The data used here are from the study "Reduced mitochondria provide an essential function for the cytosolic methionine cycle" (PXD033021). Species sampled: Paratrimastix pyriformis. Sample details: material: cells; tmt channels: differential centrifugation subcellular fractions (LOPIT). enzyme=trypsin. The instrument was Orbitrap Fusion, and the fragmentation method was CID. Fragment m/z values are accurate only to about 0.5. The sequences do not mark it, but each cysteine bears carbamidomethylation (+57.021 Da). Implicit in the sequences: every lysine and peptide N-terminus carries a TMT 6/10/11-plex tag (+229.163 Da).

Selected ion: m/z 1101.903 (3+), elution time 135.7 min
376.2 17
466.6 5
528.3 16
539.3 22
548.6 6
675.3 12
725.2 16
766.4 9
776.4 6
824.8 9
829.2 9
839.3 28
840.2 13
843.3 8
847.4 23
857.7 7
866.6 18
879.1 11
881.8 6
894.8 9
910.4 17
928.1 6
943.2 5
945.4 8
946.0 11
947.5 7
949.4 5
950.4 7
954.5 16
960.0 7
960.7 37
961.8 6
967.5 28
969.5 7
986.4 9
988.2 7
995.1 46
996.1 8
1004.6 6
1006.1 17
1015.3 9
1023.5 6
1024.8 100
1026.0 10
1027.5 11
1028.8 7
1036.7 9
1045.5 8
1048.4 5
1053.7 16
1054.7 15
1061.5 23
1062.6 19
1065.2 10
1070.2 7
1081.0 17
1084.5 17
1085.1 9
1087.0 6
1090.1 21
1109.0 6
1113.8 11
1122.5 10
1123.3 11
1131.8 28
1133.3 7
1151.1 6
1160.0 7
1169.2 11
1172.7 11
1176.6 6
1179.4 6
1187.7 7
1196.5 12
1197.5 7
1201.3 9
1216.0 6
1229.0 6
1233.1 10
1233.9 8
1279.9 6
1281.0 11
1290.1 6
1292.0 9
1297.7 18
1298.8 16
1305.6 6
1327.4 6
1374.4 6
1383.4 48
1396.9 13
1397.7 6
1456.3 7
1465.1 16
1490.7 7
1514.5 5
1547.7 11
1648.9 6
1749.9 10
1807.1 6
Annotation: 376.2: y(1)+, 528.3: b(3)+, 539.3: y(2)+, 675.3: b(4)+, 725.2: y(3)+, 776.4: b(5)+, 824.8: b(13)++, 839.3: y(4)+, 840.2: y(4)+ M+1, 847.4: b(6)+, 866.6: b(14)-H2O++, 879.1: y(15)++, 910.4: y(5)+, 943.2: y(16)++, 945.4: b(16)-H2O++, 950.4: y(6)-NH3+, 954.5: b(16)++, 960.7: b(7)+, 961.8: b(7)+ M+1, 967.5: y(6)+, 995.1: b(17)-H2O++, 1024.8: y(7)+, 1045.5: b(18)-H2O++, 1061.5: b(8)+, 1062.6: b(8)+ M+1, 1131.8: b(20)-H2O++, 1160.0: b(21)-H2O++, 1169.2: b(21)++, 1172.7: y(20)++, 1176.6: b(9)+, 1196.5: y(9)+, 1197.5: y(9)+ M+1, 1229.0: y(21)++, 1233.1: b(23)++, 1290.1: b(24)++, 1297.7: y(10)+, 1298.8: y(10)+ M+1, 1383.4: b(25)++, 1396.9: y(11)+, 1465.1: b(26)++, 1547.7: b(12)+, 1648.9: b(13)+, 1749.9: b(14)+
Sequences that fit:
  NLAFTALTN[Deamidated]DQQTTGTVTTAGGANWYK: 65%
  NLAFTALTNDQ[Deamidated]QTTGTVTTAGGANWYK: 15%
  NLAFTALTNDQQ[Deamidated]TTGTVTTAGGANWYK: 15%
Taxon: Paratrimastix pyriformis
Measured neutral mass: 3302.687 Da